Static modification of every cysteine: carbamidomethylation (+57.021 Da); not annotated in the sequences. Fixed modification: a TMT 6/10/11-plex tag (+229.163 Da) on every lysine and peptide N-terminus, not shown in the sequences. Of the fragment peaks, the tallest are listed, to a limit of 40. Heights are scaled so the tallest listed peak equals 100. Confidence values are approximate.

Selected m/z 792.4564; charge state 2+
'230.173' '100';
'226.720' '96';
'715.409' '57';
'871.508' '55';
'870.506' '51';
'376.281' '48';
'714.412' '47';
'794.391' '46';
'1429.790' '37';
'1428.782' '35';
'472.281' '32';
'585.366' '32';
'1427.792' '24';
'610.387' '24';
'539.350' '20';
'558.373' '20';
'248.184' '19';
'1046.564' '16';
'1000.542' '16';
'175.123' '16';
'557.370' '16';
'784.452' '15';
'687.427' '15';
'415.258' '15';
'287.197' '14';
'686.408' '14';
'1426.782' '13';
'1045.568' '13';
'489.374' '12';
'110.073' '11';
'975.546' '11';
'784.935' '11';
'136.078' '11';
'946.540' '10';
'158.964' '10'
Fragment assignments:
- whole tag, 230.17
- y5 iso1, 871.51
- y5, 870.51
- y1, 376.28
- b5, 714.41
- b3, 472.28
- b4, 585.37
- y3, 610.39
- y2, 539.35
- b8 iso1, 1046.56
- a4, 557.37
- b2, 415.26
- b1, 287.20
- a5, 686.41
- b8, 1045.57
- immonium Y, 136.08
Candidates:
* GQGLEPYAYK 99%
PTMs: only the fixed ones | Error: +14.0 ppm | Bonds covered: 8 of 9 | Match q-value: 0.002

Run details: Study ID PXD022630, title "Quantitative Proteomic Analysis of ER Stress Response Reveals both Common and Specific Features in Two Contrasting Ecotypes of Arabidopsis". Sample source (organism): Arabidopsis thaliana. The sample: material: whole seedlings. Enzyme: trypsin. Fragment spectra were generated by HCD and measured on Q Exactive.